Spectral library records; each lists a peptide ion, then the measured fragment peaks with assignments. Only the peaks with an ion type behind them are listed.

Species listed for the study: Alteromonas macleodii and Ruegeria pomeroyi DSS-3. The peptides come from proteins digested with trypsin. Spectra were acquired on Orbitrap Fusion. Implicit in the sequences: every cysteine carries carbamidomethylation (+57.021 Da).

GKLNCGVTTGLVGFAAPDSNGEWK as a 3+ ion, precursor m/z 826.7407
157.097: 4% [internal GV]
159.091: 4% [immonium W]
177.102: 8% [internal GF-CO]
185.091: 9% [internal PD-CO]
186.123: 8% [b2]
205.096: 12% [internal GF]
213.087: 7% [internal PD]
219.112: 7% [internal FA]
272.160: 4% [internal TGL]
275.080: 4% [internal NC]
276.134: 15% [internal GFA]
317.126: 4% [internal CGV]
333.190: 16% [y2]
466.709: 37% [y8^2]
519.256: 11% [y4]
633.296: 6% [y5]
720.331: 27% [y6]
729.369: 11% [b7]
835.359: 10% [y7]
915.391: 7% [y8-NH3]
931.460: 4% [b9]
932.408: 100% [y8]
988.482: 13% [b10]
1003.447: 47% [y9]
1074.474: 25% [y10]
1101.572: 22% [b11]
1200.638: 7% [b12]
1221.538: 7% [y11]
1257.660: 13% [b13]
1278.571: 24% [y12]
P(correct): 99%

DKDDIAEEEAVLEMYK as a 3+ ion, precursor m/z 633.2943
226.118: 21% [b2-H2O]
310.175: 64% [y2]
359.155: 18% [b3]
441.216: 53% [y3]
474.180: 29% [b4]
570.257: 57% [y4]
587.265: 38% [b5]
658.303: 30% [b6]
683.342: 100% [y5]
787.345: 35% [b7]
853.447: 50% [y7]
916.385: 25% [b8]
982.487: 23% [y8]
1045.431: 18% [b9]
P(correct): 99%